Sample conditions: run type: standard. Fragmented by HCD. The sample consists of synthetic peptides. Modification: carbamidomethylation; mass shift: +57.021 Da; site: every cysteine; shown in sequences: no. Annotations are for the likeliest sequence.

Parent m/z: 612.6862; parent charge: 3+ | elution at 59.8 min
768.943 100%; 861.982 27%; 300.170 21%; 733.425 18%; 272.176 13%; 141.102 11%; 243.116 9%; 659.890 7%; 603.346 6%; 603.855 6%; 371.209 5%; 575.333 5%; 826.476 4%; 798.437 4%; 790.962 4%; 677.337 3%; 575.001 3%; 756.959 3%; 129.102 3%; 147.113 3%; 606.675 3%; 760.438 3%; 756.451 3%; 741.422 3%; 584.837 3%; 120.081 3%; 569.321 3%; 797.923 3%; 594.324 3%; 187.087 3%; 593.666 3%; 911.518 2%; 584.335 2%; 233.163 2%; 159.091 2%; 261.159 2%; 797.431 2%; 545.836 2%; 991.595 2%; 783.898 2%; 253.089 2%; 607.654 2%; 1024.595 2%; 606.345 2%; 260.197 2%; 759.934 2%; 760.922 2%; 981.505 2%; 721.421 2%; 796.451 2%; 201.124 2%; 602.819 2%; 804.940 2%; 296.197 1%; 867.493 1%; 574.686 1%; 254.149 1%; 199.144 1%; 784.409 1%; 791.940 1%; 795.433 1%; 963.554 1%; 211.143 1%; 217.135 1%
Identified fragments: {"147.113": "y1+ +K", "260.197": "y2+ +L", "991.595": "y8+", "545.836": "y9++ +V", "603.346": "y10++ +D", "659.890": "y11++ +L", "733.425": "y12++ +F", "768.943": "y13++ +A", "861.982": "y14++ +W", "300.170": "b2+ +IW", "371.209": "b3+ +A", "129.102": "y1-H2O+", "759.934": "y13-H2O++", "272.176": "a2+", "233.163": "FL-CO internal", "261.159": "FL internal", "120.081": "immonium F", "159.091": "immonium W", "760.438": "y13-H2O++ 13C"}
What it could be:
* IWAFLDVSFVERILK: 99%
Mods: none
Elemental formula: C90H138N20O21
Backbone bonds with an ion: 9 of 14